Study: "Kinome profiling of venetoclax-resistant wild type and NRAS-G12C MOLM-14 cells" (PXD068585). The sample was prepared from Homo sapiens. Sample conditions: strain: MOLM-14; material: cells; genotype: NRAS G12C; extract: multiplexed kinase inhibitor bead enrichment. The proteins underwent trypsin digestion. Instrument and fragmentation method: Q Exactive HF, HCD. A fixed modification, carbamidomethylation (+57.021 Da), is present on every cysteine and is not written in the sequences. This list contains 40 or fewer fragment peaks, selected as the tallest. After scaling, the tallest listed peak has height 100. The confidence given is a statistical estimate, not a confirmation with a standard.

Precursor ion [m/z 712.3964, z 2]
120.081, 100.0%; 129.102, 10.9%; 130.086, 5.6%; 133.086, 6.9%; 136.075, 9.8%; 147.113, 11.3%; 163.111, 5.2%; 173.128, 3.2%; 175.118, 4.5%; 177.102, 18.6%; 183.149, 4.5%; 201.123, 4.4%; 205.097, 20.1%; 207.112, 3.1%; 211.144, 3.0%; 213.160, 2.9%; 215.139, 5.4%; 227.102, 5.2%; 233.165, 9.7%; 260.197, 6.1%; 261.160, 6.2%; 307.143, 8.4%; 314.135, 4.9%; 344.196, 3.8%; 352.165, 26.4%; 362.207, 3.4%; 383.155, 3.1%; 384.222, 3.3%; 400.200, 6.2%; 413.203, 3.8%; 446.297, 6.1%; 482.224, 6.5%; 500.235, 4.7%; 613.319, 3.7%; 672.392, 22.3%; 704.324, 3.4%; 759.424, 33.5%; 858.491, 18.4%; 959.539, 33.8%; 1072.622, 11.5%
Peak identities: 147.113 y1, 260.197 y2, 446.297 y4, 672.392 y6, 759.424 y7, 858.491 y8, 959.539 y9, 1072.622 y10, 205.097 b2, 352.165 b3, 129.102 y1-H2O, 130.086 y1-NH3, 177.102 a2, 173.128 internal-TV-CO, 201.123 internal-TV, 213.160 internal-VL, 215.139 internal-LT, 227.102 internal-PE, 233.165 internal-FL-CO, 261.160 internal-FL, 314.135 internal-SPE, 344.196 internal-FLT-H2O, 362.207 internal-FLT, 413.203 internal-VSPE, 120.081 F immonium
Best match: GFFLTVSPESVLK (high, 99%)
Monoisotopic mass: 1422.7759 Da
Share of listed intensity explained: 83%
Bonds covered: 9 of 12
Protein match: Adenosine kinase (ADK, P55263)
Protein positions: 186-198
Protein's organism: Homo sapiens
Measured neutral mass: 1422.778 Da
Order not fixed by the main ion series: G1-F2, P8-E9, S10-V11